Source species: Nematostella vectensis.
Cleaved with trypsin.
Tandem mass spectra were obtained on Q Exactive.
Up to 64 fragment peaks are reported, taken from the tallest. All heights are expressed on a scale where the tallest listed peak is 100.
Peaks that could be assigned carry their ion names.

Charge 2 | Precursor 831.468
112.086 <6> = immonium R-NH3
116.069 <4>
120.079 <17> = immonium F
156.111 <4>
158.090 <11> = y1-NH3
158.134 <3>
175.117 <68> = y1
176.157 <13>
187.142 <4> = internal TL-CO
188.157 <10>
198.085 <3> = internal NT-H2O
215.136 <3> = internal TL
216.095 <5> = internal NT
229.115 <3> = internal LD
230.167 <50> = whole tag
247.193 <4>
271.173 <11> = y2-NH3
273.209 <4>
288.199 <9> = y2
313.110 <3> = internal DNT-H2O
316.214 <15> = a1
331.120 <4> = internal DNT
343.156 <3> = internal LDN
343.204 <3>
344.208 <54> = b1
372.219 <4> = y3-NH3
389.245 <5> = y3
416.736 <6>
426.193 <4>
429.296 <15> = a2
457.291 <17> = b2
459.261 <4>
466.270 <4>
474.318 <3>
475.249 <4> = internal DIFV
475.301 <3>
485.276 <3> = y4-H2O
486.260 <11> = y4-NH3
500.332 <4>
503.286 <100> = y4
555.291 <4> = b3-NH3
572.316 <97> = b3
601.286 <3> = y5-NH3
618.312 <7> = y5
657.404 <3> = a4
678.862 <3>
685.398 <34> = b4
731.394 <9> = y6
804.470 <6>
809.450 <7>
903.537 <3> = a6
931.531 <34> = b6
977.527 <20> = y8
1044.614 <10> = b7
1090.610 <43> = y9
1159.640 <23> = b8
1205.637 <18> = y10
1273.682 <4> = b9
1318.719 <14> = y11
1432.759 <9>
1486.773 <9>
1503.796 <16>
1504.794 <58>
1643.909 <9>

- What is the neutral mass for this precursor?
  Taking the proton mass 1.00728 off the m/z and then multiplying by 2 gives 1660.921 Da.

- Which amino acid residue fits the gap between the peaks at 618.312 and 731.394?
  A gap of 113.082 fits leucine or isoleucine (L/I), residue mass 113.084.

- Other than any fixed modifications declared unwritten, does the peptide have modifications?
  Yes, the peptide has a TMT 6/10/11-plex tag on the N-terminus.

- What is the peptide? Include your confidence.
  [TMT6plex]-NLDIFVLDNTLR
ID confidence: 0.99

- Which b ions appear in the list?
  b1, b2, b3, b4, b6, b7, b8 and b9.

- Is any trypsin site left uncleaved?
  It has none.

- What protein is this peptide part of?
  Uncharacterized protein (NEMVEDRAFT_v1g246312, A7SN52), residues 28 to 39; the same sequence is also encoded elsewhere (other genes: 1).